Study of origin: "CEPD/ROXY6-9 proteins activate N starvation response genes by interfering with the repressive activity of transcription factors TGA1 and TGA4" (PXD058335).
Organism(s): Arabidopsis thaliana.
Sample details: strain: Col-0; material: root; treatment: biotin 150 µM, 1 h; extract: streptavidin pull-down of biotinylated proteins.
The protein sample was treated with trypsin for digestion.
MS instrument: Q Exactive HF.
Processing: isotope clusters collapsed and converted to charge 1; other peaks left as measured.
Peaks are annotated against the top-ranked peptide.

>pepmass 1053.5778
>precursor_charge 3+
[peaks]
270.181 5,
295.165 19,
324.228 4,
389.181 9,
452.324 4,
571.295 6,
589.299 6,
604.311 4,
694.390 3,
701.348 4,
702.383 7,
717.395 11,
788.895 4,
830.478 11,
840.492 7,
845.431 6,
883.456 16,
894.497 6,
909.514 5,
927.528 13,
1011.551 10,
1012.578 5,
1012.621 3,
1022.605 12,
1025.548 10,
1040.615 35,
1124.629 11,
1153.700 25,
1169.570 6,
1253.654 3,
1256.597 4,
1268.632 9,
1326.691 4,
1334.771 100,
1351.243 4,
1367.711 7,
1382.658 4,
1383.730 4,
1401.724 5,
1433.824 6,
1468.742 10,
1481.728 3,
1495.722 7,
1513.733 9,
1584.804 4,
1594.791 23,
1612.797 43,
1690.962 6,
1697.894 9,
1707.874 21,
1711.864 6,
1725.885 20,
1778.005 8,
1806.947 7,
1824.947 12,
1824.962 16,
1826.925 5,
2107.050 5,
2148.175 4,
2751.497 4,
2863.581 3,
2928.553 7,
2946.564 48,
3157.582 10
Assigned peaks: y11 = 1334.77 | y27 = 2946.56 | b16 = 1612.80 | b16-H2O = 1594.79 | b17-H2O = 1707.87 | b17 = 1725.89 | y2 = 295.17 | y7 = 883.46 | b18 = 1824.95 | y9 = 1124.63 | b14 = 1468.74 | y8 = 1011.55 | a17 = 1697.89 | b12 = 1268.63 | internal PYQ = 389.18 | y16 = 1778.01 | y27-H2O = 2928.55 | internal PYQSIL = 702.38 | b18-H2O = 1806.95 | y12 = 1433.82 | internal PYQSI = 589.30 | y15 = 1690.96 | b3 = 270.18 | b21 = 2148.18 | internal PLIK = 452.32 | b7 = 701.35 | internal PLI = 324.23 | a16 = 1584.80 | y24++ = 1351.24 | b26 = 2751.50
Rank 1: LVGSTNEVMSLHLSGSLVPLIKPYQSILY, very high, 99%
Modified residues: none
Molecular formula: C145H236N34O42S
Calculated mass: 3157.7097 Da
Mass error: +0.6 ppm
Explained intensity: 62%
Order taken from the database: L1-V2, S4-T5, N6-E7, V8-H12, G15-S16, P19-L20, P23-S26, L28-Y29